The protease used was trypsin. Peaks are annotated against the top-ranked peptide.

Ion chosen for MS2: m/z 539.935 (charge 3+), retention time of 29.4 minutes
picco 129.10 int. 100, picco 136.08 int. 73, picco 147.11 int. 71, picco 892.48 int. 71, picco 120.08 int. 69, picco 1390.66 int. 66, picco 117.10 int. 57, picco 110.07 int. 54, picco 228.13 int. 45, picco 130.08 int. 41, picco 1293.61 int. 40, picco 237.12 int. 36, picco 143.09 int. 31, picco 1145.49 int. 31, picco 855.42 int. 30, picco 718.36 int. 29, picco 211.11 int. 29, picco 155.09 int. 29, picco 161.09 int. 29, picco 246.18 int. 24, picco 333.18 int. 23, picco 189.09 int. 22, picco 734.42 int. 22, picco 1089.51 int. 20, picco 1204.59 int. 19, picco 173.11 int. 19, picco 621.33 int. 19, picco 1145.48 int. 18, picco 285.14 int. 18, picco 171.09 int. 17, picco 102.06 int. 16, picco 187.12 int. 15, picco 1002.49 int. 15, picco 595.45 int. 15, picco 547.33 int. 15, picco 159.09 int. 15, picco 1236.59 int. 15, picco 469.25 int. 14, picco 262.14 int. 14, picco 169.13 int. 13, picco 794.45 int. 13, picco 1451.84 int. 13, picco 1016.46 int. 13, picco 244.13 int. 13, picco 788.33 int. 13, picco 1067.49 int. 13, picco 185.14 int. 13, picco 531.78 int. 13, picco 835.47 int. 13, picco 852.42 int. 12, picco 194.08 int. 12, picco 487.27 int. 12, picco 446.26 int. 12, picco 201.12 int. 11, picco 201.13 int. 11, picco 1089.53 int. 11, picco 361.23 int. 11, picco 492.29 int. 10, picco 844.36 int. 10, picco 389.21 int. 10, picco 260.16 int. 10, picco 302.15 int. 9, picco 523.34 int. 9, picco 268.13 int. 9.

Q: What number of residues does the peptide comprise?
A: 14 residues in total.

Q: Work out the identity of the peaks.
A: {"y2 +VK": 246.18, "y6": 718.36, "y7 +H": 855.42, "y8 +F": 1002.49, "y9 +S": 1089.53, "y10 +F": 1236.59, "y11 +G": 1293.61, "y12 +P": 1390.66, "b2-NH3": 211.11, "int. PGF": 302.15, "E immonium": 102.06, "H immonium": 110.07, "F immonium": 120.08}

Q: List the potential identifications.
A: VQPGFSFHDVEEVK
How sure: 0.99
Apparently also in the isolation window: STGTLEMTLK [z=2] - b2 189.09, y4 492.29, y5 621.33, y6 734.42, y8 892.48